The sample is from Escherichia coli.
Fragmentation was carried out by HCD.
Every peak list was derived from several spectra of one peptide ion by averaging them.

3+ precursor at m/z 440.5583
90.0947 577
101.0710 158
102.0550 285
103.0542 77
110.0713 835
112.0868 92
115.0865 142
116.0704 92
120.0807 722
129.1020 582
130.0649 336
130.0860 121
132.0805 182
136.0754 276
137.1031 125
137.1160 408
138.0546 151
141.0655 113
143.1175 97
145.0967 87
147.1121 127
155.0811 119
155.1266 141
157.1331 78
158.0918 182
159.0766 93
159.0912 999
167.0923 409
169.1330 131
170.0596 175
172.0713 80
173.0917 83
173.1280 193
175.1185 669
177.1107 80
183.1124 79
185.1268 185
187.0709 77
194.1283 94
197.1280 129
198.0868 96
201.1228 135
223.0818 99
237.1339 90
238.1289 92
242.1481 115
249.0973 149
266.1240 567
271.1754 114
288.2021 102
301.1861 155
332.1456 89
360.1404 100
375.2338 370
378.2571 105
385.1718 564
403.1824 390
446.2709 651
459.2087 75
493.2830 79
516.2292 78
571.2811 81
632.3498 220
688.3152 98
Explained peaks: y1 +R = 175.12, y2 +L = 288.20, y3 +S = 375.23, y4 +A = 446.27, y5 +W = 632.35, b2 +AH[+57.0215] = 266.12, b3 +H = 403.18, b6 +VGE = 688.32, y1-NH3 = 158.09, y2-NH3 = 271.18, b3-H2O = 385.17, a2 = 238.13, int(AS-H2O) = 141.07, int(AS) = 159.08, int(SL-CO) = 173.13, int(SL-H2O) = 183.11, int(GE) = 187.07, int(SL) = 201.12, int(HV) = 237.13, int(H[+57.0215]H) = 332.15, immonium E = 102.06, immonium H = 110.07, immonium R-NH3 = 112.09, immonium W = 159.09
Likeliest peptide: AH[+57.0215]HVGEWASLR (0.55); or [+57.0215]-AHHVGEWASLR (0.45)
Species: Escherichia coli